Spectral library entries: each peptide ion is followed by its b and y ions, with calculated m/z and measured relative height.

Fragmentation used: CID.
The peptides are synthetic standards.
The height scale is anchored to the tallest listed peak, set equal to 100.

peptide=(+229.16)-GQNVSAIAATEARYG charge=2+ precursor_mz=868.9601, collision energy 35
287.192 7 b1+
395.204 4 y3+
415.250 15 b2+
466.241 82 y4+
476.248 1 y9++
511.767 6 y10++
529.293 56 b3+
555.283 1 y11++
595.283 12 y5+
604.817 4 y12++
628.362 52 b4+
661.839 3 y13++
696.331 24 y6+
715.394 41 b5+
725.868 3 y14++
749.912 100 b13++
767.368 42 y7+
786.431 80 b6+
831.444 70 b14++
838.405 69 y8+
899.515 70 b7+
951.489 29 y9+
970.552 56 b8+
1022.527 27 y10+
1041.589 45 b9+
1109.559 91 y11+
1142.637 22 b10+
1208.627 25 y12+
1271.679 52 b11+
1322.670 23 y13+
1342.716 10 b12+
1450.729 8 y14+

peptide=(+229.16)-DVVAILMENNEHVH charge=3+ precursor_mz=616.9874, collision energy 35
255.145 3 y2+
261.127 3 y4++
345.197 3 b1+
375.170 7 y6++
392.204 11 y3+
439.691 5 y7++
444.266 7 b2+
505.211 26 y8++
521.247 7 y4+
543.334 36 b3+
561.753 20 y9++
635.290 10 y5+
653.814 1 y11++
727.455 100 b5+
749.333 32 y6+
797.908 23 b12++
840.539 53 b6+
847.443 24 b13++
878.375 37 y7+
971.580 6 b7+
1009.416 31 y8+
1100.622 3 b8+
1122.500 7 y9+

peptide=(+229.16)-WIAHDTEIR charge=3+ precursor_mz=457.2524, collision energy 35
175.119 9 y1+
209.126 1 y3++
288.203 86 y2+
369.218 29 b4++
385.693 38 y6++
416.250 9 b1+
417.246 11 y3+
421.212 7 y7++
426.732 90 b5++
477.256 17 b6++
477.754 10 y8++
518.293 49 y4+
529.334 33 b2+
541.777 94 b7++
598.319 7 b8++
600.371 100 b3+
633.320 85 y5+
737.430 3 b4+
770.379 12 y6+
841.416 1 y7+

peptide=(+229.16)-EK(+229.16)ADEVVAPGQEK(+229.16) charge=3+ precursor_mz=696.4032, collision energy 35
317.192 1 y3++
359.213 2 b1+
376.276 14 y1+
394.229 29 y5++
429.748 13 y6++
451.771 63 b4++
505.318 12 y2+
516.292 36 b5++
565.827 34 b6++
615.361 64 b7++
633.377 6 y3+
650.851 98 y10++
690.398 13 y4+
727.916 3 b10++
787.451 100 y5+
791.946 4 b11++
856.467 6 b12++
858.488 27 y6+
864.998 2 y12++
902.535 2 b4+
957.557 13 y7+
1031.577 2 b5+
1056.625 3 y8+
1130.646 5 b6+
1185.668 9 y9+
1229.714 10 b7+
1300.751 19 b8+

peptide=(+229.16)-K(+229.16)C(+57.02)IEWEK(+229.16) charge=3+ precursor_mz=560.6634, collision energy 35
188.642 2 y1++
294.218 10 b1++
374.233 28 b2++
376.276 28 y1+
430.775 28 b3++
495.296 100 b4++
505.318 35 y2+
587.428 6 b1+
588.336 19 b5++
652.857 36 b6++
691.398 50 y3+
747.459 3 b2+
820.440 28 y4+
860.543 2 b3+
933.524 7 y5+
989.585 8 b4+
1093.555 6 y6+
1175.665 2 b5+
1304.707 2 b6+

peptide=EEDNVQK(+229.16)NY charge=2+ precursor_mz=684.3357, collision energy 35
259.092 2 b2+
296.124 17 y2+
374.119 2 b3+
440.758 5 y5++
488.162 4 b4+
497.780 2 y6++
536.777 7 b7++
555.293 10 y7++
587.231 28 b5+
593.799 22 b8++
619.814 3 y8++
653.382 71 y3+
715.289 6 b6+
781.441 100 y4+
880.509 13 y5+
994.552 5 y6+
1072.547 23 b7+
1109.579 6 y7+

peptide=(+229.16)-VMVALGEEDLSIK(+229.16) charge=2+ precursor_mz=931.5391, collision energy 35
329.239 31 b1+
376.276 53 y1+
460.279 54 b2+
489.360 21 y2+
531.798 12 y7++
559.348 64 b3+
560.308 10 y8++
576.392 39 y3+
616.850 2 y9++
630.385 85 b4+
689.476 100 y4+
701.903 2 y11++
743.469 77 b5+
767.423 2 y12++
800.490 37 b6+
804.503 25 y5+
1058.575 17 b8+
1062.588 19 y7+
1119.609 100 y8+
1173.602 72 b9+
1232.694 50 y9+
1286.686 24 b10+
1303.731 61 y10+
1373.718 17 b11+
1402.799 32 y11+
1486.802 17 b12+
1533.840 42 y12+